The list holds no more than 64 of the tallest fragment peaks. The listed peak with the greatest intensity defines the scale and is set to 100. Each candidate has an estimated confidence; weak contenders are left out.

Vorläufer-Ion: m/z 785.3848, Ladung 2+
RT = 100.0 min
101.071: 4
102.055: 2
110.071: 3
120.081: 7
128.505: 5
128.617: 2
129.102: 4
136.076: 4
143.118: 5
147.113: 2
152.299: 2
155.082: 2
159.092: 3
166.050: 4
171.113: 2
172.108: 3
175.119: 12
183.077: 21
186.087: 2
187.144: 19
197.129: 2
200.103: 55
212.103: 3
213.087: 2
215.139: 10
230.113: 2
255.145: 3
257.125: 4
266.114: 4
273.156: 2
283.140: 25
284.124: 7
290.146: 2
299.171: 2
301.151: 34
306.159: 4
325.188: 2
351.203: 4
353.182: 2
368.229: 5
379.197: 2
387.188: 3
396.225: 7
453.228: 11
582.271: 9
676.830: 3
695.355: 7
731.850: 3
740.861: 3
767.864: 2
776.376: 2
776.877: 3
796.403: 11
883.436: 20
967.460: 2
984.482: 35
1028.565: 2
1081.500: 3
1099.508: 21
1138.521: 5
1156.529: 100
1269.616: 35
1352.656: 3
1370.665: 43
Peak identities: y1 +R 175.12, y2 +M 306.16, y3 +F 453.23, y4 +E 582.27, y5 +L 695.36, y6 +T 796.40, y7 +S 883.44, y8 +T 984.48, y9 +D 1099.51, y10 +G 1156.53, y11 +L 1269.62, y12 +T 1370.67, b2 +AQ 200.10, b3 +T 301.15, y8-NH3 967.46, y9-H2O 1081.50, y10-H2O 1138.52, y12-H2O 1352.66, y12-H2O^2 676.83, y13-H2O^2 740.86, b2-NH3 183.08, b3-H2O 283.14, b3-NH3 284.12, b4-H2O 396.23, a2 172.11, a3 273.16, parent-H2O^2 776.38, parent-NH3^2 776.88, LG-CO internal 143.12, LG internal 171.11, TL-CO internal 187.14, TL-H2O internal 197.13, QT-H2O internal 212.10, TL internal 215.14, QT internal 230.11, TLGD internal 387.19, imm(Q) 101.07, imm(E) 102.06, imm(F) 120.08
Possible peptides:
1) AQTLGDTSTLEFMR (confidence 0.99)
Mods: none; Calculated monoisotopic mass: 1568.7505 Da; Matched intensity: 89%; Bonds covered: 12 of 13; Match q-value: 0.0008; Observed mass: 1568.755 Da

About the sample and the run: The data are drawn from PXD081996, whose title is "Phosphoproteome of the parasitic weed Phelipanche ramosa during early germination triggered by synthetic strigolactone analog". Proteolysis was carried out with trypsin. The instrument in this experiment was Orbitrap Exploris 240; ions were fragmented by HCD.